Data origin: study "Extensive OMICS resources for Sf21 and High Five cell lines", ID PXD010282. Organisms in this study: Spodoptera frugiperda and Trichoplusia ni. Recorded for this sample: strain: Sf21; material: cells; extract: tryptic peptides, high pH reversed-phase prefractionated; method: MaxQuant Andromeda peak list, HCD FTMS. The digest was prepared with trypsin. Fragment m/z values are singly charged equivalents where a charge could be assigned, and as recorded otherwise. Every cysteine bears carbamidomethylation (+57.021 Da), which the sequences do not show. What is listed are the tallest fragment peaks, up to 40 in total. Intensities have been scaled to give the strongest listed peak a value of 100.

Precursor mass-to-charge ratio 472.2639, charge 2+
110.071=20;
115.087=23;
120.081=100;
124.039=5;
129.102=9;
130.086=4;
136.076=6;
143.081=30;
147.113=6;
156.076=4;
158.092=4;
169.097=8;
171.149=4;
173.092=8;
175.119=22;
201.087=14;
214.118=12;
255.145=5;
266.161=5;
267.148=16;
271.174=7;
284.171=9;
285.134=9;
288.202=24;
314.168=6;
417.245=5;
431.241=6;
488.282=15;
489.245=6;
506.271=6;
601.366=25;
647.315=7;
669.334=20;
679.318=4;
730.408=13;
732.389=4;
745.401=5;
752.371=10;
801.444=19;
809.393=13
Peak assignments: 175.119 (y1 +R) | 288.202 (y2 +L) | 417.245 (y3 +E) | 488.282 (y4 +A) | 601.366 (y5 +L) | 730.408 (y6 +E) | 801.444 (y7 +A) | 143.081 (b2 +AA) | 214.118 (b3 +A) | 158.092 (y1-NH3) | 271.174 (y2-NH3) | 115.087 (a2) | 314.168 (internal AEL)
Call: AAAELAELR (0.99)
Modifications: none
Formula: C40H70N12O14
Precursor error: -0.2 ppm
Explained intensity: 40%
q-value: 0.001